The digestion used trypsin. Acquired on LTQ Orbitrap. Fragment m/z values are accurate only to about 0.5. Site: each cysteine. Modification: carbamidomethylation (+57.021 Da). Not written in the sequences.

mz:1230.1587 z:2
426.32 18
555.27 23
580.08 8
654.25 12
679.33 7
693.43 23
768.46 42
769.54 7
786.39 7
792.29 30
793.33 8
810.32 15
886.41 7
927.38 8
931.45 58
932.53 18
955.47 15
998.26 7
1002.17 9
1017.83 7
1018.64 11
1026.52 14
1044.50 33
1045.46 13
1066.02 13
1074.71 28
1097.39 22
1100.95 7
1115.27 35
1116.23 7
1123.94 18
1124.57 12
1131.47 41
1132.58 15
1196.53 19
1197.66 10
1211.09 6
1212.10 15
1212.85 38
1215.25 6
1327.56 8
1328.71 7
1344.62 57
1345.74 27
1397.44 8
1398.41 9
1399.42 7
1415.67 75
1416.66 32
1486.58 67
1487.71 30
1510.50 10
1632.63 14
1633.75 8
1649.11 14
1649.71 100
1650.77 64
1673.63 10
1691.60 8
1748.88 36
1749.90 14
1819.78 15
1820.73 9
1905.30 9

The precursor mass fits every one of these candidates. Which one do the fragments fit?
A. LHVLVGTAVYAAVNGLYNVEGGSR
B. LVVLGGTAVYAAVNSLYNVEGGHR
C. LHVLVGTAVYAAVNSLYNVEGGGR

It's B: LVVLGGTAVYAAVNSLYNVEGGHR. b and y ions matched to peaks: 1 for A, 21 for B and 2 for C.

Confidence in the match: 99%
What each peak is:
| m/z | ion |
|---|---|
| 1649.71 | y15 |
| 1415.67 | y13 |
| 1486.58 | y14 |
| 1650.77 | y15 isotope |
| 931.45 | y8 |
| 1344.62 | y12 |
| 768.46 | y7 |
| 1131.47 | y10 |
| 1748.88 | y16 |
| 1115.27 | y22-H2O++ or b12 |
| 1044.50 | y9 or b11 |
| 1416.66 | y13 isotope |
| 792.29 | b9-H2O |
| 1487.71 | y14 isotope |
| 1074.71 | y21++ |
| 1345.74 | y12 isotope |
| 693.43 | b8-H2O |
| 555.27 | y5 |
| 1196.53 | b13-H2O |
| 1123.94 | y22++ |
| 426.32 | y4 |
| 932.53 | y8 isotope |
| 810.32 | b9 |
| 955.47 | b10-H2O |
| 1132.58 | y10 isotope |
| 1819.78 | y17 |
| 1026.52 | b11-H2O or y9-H2O |
| 1749.90 | y16 isotope |
| 654.25 | y6 |
| 1197.66 | b13-H2O isotope |
| 1820.73 | y17 isotope |
| 1327.56 | y12-NH3 |
| 793.33 | b9-H2O isotope |
| 769.54 | y7 isotope |
| 1017.83 | y20++ |